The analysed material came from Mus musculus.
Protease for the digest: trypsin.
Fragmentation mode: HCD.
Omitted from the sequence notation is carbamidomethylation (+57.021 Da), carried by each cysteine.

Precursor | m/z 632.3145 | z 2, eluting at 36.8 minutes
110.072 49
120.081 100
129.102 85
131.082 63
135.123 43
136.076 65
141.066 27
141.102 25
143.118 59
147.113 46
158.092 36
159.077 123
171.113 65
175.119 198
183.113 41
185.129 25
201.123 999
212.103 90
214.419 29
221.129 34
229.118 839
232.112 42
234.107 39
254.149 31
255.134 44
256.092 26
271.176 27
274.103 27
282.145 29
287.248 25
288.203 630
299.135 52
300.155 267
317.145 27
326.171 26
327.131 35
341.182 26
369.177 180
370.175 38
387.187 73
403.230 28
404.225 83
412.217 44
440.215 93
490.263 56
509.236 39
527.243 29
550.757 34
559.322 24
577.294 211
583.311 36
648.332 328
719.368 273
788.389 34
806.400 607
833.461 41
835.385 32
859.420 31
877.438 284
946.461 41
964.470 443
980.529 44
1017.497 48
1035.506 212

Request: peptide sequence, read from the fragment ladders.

Taking the precursor at m/z 632.3145 with its charge of 2+, we get a neutral mass of 1262.614 Da.

The y-ion series, read from the C-terminus, with a start of 19.018 (water plus a proton):
y1 175.119: +156.101 = R
y2 288.203: +113.084 = L/I
y3 403.230: +115.027 = D
y4 490.263: +87.033 = S
y5 577.294: +87.031 = S
y6 648.332: +71.038 = A
y7 719.368: +71.036 = A
y8 806.400: +87.032 = S
y9 877.438: +71.038 = A
y10 964.470: +87.032 = S
y11 1035.506: +71.036 = A
From the last y ion to the whole peptide (MH+): 228.12 = a gap that could be D + L/I, or E + V

b series read N-terminus first; origin at a proton (1.007):
b2 229.118: +228.111 = a gap that could be D + L/I, or E + V, or M + P
b3 300.155: +71.037 = A
b4 387.187: +87.032 = S

So far the sequence reads <228.111>ASASAASSDLR, with masses in place of the unread parts. Each L may be isoleucine.

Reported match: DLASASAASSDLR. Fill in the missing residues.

- DL: calculated 228.111, observed 228.111
The whole peptide comes to 1262.610 Da, against 1262.614 measured.

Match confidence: 99%
Peak annotations: 201.12 (a2), 229.12 (b2), 288.20 (y2), 806.40 (y8), 964.47 (y10), 648.33 (y6), 877.44 (y9), 719.37 (y7), 300.16 (b3), 1035.51 (y11), 577.29 (y5), 175.12 (y1), 369.18 (b4-18), 159.08 (internal AS), 440.22 (b5-18), 387.19 (b4), 131.08 (internal AS-28), 490.26 (y4), 1017.50 (y11-18), 946.46 (y10-18), 158.09 (y1-17), 788.39 (y8-18), 859.42 (y9-18), 282.15 (b3-18), 527.24 (b6-18), 403.23 (y3), 271.18 (y2-17), 141.07 (internal AS-18), 317.15 (internal ASAS), 185.13 (internal LA)